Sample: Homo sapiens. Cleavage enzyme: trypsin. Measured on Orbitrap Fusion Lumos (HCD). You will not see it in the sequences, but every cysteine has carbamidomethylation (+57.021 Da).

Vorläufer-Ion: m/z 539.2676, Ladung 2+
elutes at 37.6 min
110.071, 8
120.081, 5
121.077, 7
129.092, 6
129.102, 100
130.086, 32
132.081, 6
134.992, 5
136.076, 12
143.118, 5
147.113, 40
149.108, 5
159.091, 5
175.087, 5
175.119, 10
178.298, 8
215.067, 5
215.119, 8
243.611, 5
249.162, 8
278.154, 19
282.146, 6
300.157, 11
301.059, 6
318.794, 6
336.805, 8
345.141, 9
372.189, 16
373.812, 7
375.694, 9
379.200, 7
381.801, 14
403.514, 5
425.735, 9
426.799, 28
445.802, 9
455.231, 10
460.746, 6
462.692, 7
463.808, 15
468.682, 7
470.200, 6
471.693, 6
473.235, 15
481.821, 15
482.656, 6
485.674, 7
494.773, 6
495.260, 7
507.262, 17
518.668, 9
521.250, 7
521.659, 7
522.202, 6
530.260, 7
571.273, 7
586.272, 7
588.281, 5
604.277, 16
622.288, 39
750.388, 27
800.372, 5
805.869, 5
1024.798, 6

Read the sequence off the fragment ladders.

Converting the precursor at m/z 539.2676 (2+) to neutral mass gives 1076.521 Da.

y ions read from the C-terminal end; the starting point is water plus a proton (19.018):
y1 147.113: +128.095 = K
y2 278.154: +131.041 = M
y3 379.200: +101.046 = T
y? 507.262: +128.062 = a gap consistent with Q, or A + G
y? 622.288: +115.026 = D
y? 750.388: +128.100 = K
Beyond the last y ion, up to the whole peptide (MH+): 327.14 = a gap of unknown composition

Start at 1.007 (a proton) and follow the b series from the N-terminus:
b? 215.067: +214.060 = a gap of unknown composition
b? 571.273: +356.206 = a gap of unknown composition
b? 800.372: +229.099 = a gap consistent with Q + T
Delta mass, final b ion to full peptide (MH+ minus water): 259.15 = a gap consistent with K + M

From b 215.067, y 750.388 and the neutral mass: 113.08 = L/I

That gives [214.060 Da]LKD[128.062 Da]TMK; these steps do not settle the rest. L stands for leucine or isoleucine, which have the same mass.

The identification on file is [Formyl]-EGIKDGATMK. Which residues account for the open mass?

- [Formyl]-EG: calculated 214.059, observed 214.060
- GA: calculated 128.059, observed 128.062
Its calculated mass is 1076.517 Da, and the precursor gives 1076.521.

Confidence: 0.90
Assigned peaks: y1 = 147.113 | y2 = 278.154 | y3 = 379.200 | y5 = 507.262 | y6 = 622.288 | y7 = 750.388 | y7²⁺ = 375.694 | y9²⁺ = 460.746 | b2 = 215.067 | b5 = 571.273 | b8 = 800.372 | y1-H2O = 129.102 | y1-NH3 = 130.086 | y6-H2O = 604.277 | a3 = 300.157 | precursor-H2O²⁺ = 530.260 | internal DGAT = 345.141 | internal KDGA = 372.189